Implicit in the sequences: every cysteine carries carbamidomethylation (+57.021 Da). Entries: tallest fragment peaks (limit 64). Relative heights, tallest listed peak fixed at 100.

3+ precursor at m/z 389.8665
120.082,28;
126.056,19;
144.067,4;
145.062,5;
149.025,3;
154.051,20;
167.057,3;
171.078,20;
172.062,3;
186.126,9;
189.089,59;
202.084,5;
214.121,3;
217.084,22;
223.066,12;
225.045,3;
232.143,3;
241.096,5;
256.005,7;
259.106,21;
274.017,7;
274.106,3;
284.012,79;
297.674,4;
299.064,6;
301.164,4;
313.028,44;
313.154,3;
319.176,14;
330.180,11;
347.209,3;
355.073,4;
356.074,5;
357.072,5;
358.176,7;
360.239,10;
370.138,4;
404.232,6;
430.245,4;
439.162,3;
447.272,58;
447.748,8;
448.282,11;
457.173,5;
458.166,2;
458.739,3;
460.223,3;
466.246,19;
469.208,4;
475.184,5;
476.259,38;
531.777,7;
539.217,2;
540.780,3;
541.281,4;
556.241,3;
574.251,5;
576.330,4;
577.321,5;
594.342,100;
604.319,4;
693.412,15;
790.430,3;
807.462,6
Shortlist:
1. SEGSNVFSGRK | high
Mods: none
Calculated monoisotopic mass: 1166.5680 Da
Precursor error: +8.3 ppm
Bonds covered: 8 of 10
Precursor neutral mass: 1166.578 Da
Fragment matches: 120.082 immonium F; 145.062 internal-GS; 186.126 internal-NV-CO; 189.089 a2; 202.084 internal-SN; 214.121 internal-NV; 217.084 b2; 241.096 internal-GSN-H2O; 259.106 internal-GSN; 274.106 b3; 297.674 y5++; 301.164 internal-SGR; 347.209 y6++; 358.176 internal-GSNV; 360.239 y3; 404.232 y7++; 430.245 y4-NH3; 447.272 y4; 447.748 y8++; 457.173 b5-H2O; 475.184 b5; 476.259 y9++; 531.777 y10-H2O++; 540.780 y10++; 541.281 y10++ 13C; 556.241 b6-H2O; 574.251 b6; 576.330 y5-H2O; 577.321 y5-NH3; 594.342 y5; 693.412 y6; 790.430 y7-NH3; 807.462 y7

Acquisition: The analysed material came from Homo sapiens. The sample was digested using trypsin. Fragmentation: HCD.